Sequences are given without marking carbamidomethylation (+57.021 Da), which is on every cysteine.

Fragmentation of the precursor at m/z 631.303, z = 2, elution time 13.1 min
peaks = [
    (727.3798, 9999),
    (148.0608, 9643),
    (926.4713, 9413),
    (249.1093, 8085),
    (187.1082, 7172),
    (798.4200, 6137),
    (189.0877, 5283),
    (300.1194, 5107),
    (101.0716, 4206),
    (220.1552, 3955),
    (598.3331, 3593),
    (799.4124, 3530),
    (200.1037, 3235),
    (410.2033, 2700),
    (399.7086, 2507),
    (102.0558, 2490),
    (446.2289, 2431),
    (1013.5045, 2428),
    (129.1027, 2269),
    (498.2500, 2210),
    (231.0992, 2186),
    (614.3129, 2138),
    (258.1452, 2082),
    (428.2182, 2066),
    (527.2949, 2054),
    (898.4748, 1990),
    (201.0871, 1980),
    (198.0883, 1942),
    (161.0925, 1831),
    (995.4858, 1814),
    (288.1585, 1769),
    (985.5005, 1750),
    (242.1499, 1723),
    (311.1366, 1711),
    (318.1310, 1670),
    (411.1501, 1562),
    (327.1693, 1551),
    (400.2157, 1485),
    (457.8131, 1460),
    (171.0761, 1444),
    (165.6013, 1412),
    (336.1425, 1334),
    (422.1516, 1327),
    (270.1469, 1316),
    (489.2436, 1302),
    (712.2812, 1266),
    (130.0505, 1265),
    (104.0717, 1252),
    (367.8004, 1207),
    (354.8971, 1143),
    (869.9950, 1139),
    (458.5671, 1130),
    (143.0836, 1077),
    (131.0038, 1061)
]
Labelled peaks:
148.0608	y_1 +E
249.1093	y_2 +T
336.1425	y_3 +S
527.2949	b_4
598.3331	b_5 +A
727.3798	b_6 +E
798.4200	b_7 +A
399.7086	b_7²⁺
926.4713	b_8 +Q
1013.5045	b_9 +S
130.0505	y_1-H2O
231.0992	y_2-H2O
318.1310	y_3-H2O
995.4858	b_9-H2O
498.2500	b_9-H2O²⁺
898.4748	a_8
161.0925	ST-CO internal
171.0761	ST-H2O internal
189.0877	ST internal
200.1037	AQ internal
201.0871	EA internal
101.0716	immonium Q
102.0558	immonium E
Ranking: {"LRQEAEAQSTE": "99%"}
Elemental formula: C50H84N16O22
Calculated mass: 1260.5946 Da
Explained intensity: 58%
Bond coverage: 7 of 10
Precursor neutral mass: 1260.591 Da

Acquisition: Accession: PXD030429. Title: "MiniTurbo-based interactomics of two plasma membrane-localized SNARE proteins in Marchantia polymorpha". Biological source: Marchantia polymorpha. Proteolysis: trypsin. Spectra were acquired by HCD fragmentation; the instrument was Q Exactive.